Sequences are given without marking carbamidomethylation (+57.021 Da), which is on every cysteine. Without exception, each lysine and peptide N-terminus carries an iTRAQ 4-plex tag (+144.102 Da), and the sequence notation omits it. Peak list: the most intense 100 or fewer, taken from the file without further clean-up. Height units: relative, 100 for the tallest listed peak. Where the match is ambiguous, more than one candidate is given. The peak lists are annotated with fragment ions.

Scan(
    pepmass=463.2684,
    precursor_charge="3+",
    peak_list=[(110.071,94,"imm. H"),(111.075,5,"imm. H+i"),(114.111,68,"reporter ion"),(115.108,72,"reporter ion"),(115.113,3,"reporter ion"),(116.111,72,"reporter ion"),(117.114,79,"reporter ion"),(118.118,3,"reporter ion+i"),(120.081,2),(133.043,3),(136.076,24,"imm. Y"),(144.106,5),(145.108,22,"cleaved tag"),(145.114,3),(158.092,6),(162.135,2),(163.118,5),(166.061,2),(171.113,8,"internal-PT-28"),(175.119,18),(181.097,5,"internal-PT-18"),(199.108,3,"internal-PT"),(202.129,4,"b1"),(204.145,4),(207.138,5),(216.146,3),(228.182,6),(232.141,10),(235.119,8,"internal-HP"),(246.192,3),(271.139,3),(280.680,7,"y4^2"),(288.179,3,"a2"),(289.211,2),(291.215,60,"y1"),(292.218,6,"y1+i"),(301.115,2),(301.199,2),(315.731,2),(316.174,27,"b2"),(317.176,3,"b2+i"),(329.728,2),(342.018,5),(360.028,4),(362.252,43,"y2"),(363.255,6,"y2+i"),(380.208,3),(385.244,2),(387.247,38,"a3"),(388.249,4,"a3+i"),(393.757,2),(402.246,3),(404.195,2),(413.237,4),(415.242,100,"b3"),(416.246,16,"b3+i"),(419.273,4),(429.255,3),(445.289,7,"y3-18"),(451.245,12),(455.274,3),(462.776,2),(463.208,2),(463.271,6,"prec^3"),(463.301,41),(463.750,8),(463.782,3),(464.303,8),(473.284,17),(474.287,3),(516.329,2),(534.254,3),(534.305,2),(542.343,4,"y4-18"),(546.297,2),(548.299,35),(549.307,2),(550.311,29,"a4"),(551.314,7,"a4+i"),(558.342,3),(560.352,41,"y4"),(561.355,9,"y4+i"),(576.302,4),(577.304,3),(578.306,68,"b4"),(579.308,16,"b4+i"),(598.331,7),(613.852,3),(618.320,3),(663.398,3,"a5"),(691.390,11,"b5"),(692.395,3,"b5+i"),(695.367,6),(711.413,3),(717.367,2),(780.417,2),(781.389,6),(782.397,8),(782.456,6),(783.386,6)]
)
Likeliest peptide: GNVYIHPTAK 0.99
Elemental formula: C58[13C]6H102N16[15N]2O16 | Monoisotopic mass: 1386.7863 Da | Matched intensity: 75% | Protein: Mannose-1-phosphate guanylyltransferase regulatory subunit alpha (Gmppa, Q922H4) | Protein's organism: Mus musculus | Observed mass: 1386.783 Da | Residues the ladder does not order: P7-T8

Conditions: Organism: Mus musculus. Recorded for this sample: material: sperm; itraq mix: Cmtm4 knockout and wild type. The protease here was trypsin. Measured on Q Exactive.